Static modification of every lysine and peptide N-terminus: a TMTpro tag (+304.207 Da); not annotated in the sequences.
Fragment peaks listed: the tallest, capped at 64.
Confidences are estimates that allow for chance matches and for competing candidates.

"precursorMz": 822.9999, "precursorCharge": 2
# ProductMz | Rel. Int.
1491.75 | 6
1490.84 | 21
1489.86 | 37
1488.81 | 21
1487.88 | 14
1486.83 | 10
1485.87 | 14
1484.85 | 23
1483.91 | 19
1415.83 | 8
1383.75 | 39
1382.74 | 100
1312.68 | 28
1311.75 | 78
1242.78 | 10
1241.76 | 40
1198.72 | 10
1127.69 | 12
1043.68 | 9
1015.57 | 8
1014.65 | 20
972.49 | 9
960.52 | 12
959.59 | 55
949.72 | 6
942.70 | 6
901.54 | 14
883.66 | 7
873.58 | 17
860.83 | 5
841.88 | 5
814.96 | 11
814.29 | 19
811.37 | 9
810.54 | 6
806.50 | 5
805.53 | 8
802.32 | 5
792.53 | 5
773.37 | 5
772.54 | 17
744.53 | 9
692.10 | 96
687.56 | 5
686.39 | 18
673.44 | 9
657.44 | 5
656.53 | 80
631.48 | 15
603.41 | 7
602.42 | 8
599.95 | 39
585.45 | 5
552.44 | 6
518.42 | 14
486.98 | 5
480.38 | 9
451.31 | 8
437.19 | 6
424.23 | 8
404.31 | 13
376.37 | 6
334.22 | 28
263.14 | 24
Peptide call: VNILEVASGAVLR
Chance of being right: 99%
Other candidates: none
Modified residues: only the fixed ones
Formula: C67[13C]7H130N18[15N]2O21
Calculated monoisotopic mass: 1643.9895 Da
Mass error: -2.6 ppm
Bond coverage: 7 of 12
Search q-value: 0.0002
Protein match: Transducin beta-like protein 3 (TBL3, Q12788)
Organism: Homo sapiens
Peaks accounted for: y6 at 602.42, y7 at 673.44, y8 at 772.54, y9 at 901.54, y9²⁺ at 451.31, y10 at 1014.65, y11 at 1127.69, y12 at 1241.76, b1 at 404.31, b2 at 518.42, b3 at 631.48, b4 at 744.53, b5 at 873.58, b7 at 1043.68, y6-NH3 at 585.45, y9-H2O at 883.66, a1 at 376.37, parent-H2O²⁺ at 814.29, y8+i at 773.37, y10+i at 1015.57, y12+i at 1242.78

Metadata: Material from Homo sapiens was analysed. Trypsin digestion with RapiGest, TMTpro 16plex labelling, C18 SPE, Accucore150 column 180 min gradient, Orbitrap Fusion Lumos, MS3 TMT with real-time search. Experimental condition: strain: HEK293T; material: cultured cells; extract: AHA-labelled newly synthesized proteins, streptavidin enrichment. Protein digestion was performed with trypsin. How were the spectra acquired? On Orbitrap Fusion Lumos, using CID. Fragment m/z values are accurate only to about 0.5.